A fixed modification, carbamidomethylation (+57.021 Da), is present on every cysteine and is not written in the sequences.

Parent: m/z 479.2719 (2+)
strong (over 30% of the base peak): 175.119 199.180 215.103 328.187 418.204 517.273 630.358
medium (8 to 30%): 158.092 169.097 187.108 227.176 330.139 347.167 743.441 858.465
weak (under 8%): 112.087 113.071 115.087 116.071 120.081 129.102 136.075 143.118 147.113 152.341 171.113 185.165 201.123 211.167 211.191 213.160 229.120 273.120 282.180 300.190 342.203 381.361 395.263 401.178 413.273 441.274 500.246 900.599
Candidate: VDLIVAGDR
Match confidence: 70%
Other possibilities: VDLLVAGDR 30%
Fragment assignments (best match): 112.087 = immonium R-17; 143.118 = internal VA-28; 158.092 = y1-17; 171.113 = internal VA; 175.119 = y1; 185.165 = internal IV-28; 187.108 = a2; 199.180 = internal LI-28; 201.123 = internal DL-28; 213.160 = internal IV; 215.103 = b2; 227.176 = internal LI; 229.120 = internal DL; 273.120 = y2-17; 300.190 = a3; 328.187 = b3; 330.139 = y3-17; 342.203 = internal DLI; 347.167 = y3; 401.178 = y4-17; 413.273 = a4; 418.204 = y4; 441.274 = b4; 500.246 = y5-17; 517.273 = y5; 630.358 = y6; 743.441 = y7; 858.465 = y8

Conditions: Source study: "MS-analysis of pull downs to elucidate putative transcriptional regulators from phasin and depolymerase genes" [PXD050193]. The biological source of the sample is Cupriavidus necator H16. Sample details: strain: Re2058/pCB113 (derived from H16); material: promoter pull-down eluate from crude protein extract; medium: mineral salts medium with canola oil and urea; treatment: promoter DNA pull-down. Digestion enzyme: trypsin. Recorded on Q Exactive HF. Multiply charged fragments may be listed at their singly charged m/z, since the data were charge-deconvoluted.